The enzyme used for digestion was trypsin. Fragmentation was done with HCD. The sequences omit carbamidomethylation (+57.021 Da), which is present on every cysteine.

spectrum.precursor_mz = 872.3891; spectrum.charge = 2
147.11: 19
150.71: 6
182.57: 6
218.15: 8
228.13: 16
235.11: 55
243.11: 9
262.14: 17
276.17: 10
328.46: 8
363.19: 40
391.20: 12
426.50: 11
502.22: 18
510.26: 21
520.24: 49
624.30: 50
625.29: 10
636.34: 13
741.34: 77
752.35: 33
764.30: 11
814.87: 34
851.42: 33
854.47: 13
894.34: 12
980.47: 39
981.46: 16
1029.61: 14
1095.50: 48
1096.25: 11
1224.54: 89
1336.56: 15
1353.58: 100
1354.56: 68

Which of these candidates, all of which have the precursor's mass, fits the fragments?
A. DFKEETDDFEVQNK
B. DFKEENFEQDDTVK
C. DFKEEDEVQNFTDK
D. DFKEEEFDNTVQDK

C
Looking at matched b and y ions, we get 8 for A, 9 for B, 16 for C and 10 for D.

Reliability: 0.99
Fragment annotation: 147.11: y1 | 228.13: internal-VQ | 235.11: a2 | 243.11: internal-QN | 262.14: y2 | 276.17: internal-FK | 363.19: y3 | 391.20: b3 | 502.22: b4-H2O | 510.26: y4 | 520.24: b4 | 624.30: y5 | 741.34: y12 2+ | 752.35: y6 | 764.30: b6 | 814.87: y13 2+ | 851.42: y7 | 980.47: y8 | 1095.50: y9 | 1224.54: y10 | 1336.56: y11-NH3 | 1353.58: y11